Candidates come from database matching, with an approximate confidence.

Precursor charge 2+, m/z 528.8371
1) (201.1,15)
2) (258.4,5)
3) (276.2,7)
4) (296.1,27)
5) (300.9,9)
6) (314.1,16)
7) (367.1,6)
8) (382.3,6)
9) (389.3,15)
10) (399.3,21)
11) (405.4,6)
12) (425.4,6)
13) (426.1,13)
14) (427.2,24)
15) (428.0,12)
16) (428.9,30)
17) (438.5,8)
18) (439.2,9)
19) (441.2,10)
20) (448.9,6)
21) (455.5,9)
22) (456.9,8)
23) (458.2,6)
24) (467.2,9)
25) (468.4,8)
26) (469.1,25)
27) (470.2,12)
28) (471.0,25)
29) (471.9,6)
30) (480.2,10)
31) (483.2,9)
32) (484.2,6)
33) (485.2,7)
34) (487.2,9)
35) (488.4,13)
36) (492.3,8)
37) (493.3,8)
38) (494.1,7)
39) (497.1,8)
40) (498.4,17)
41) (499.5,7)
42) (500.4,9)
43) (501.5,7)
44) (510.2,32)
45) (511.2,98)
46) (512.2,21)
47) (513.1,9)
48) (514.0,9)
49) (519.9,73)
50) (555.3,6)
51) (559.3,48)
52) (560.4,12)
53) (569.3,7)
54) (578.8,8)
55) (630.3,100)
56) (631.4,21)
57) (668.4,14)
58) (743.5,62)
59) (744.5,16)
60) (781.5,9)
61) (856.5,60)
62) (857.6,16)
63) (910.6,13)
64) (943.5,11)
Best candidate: LSLLAAVLEK 99%
Calculated monoisotopic mass: 1055.6590 Da
Precursor error: +0.6 ppm
Backbone bonds with an ion: 9 of 9
Observed mass: 1055.660 Da
Annotated peaks:
630.3 → y6
519.9 → precursor-H2O^2+
743.5 → y7
856.5 → y8
559.3 → y5
428.9 → y8^2+
296.1 → b3-H2O
427.2 → b4
631.4 → y6 13C
399.3 → a4
498.4 → b5
857.6 → y8 13C
744.5 → y7 13C
314.1 → b3
389.3 → y3
201.1 → b2
668.4 → b7
488.4 → y4
910.6 → b9
560.4 → y5 13C
943.5 → y9
480.2 → b5-H2O
781.5 → b8
276.2 → y2
569.3 → b6
499.5 → b5 13C

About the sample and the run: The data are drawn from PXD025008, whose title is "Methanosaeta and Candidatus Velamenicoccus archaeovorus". Recorded for this sample: run type: fraction series; organism: Methanosaeta and Candidatus Velamenicoccus archaeovorus (enrichment culture); material: cells; medium: methanogenic medium with limonene as carbon source; fraction: gel slice 01. Proteolysis was carried out with trypsin. Instrument: LTQ Orbitrap Velos (fragmentation by CID). Fragment masses are of low resolution, good to about 0.5 m/z.